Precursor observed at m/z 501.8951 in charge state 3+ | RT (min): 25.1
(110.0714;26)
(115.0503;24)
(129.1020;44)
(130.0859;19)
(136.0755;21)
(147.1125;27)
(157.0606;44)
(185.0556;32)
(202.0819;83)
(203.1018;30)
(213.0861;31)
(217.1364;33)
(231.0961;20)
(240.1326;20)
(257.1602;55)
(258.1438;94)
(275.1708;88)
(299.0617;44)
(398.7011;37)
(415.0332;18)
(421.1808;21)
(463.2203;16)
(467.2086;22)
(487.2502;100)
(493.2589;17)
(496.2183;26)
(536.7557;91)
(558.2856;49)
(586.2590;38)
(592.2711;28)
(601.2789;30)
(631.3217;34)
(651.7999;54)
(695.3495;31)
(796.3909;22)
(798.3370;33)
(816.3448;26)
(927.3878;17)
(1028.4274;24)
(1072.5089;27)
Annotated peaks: y1 +K at 147.1125; y2 +Q at 275.1708; y4 +PD at 487.2502; y5 +A at 558.2856; y6 +H at 695.3495; y7 +T at 796.3909; y7++ at 398.7011; y8++ +E at 463.2203; y9 +F at 1072.5089; y9++ at 536.7557; y10++ +E at 601.2789; y11++ +T at 651.7999; b2 +SN at 202.0819; y1-H2O at 129.1020; y1-NH3 at 130.0859; y2-H2O at 257.1602; y2-NH3 at 258.1438; y10-H2O++ at 592.2711; b2-NH3 at 185.0556; precursor-NH3+++ at 496.2183; internal-TE-CO at 203.1018; internal-PD at 213.0861; internal-TE at 231.0961; internal-HAPD at 421.1808; Imm-H at 110.0714
Rank 1: SNTEFETHAPDQK
Conf.: high
Modified residues: none
Formula: C63H94N18O25
Cleavages seen: 10 of 12
From protein: Partitioning defective 6 homolog beta (PARD6B, Q9BYG5)
Position in protein: 349-361
Taxon: Homo sapiens
Observed mass: 1502.663 Da
Residues the ladder does not order: S1-N2, P10-D11

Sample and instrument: Derived from Homo sapiens. Dissociation method: HCD.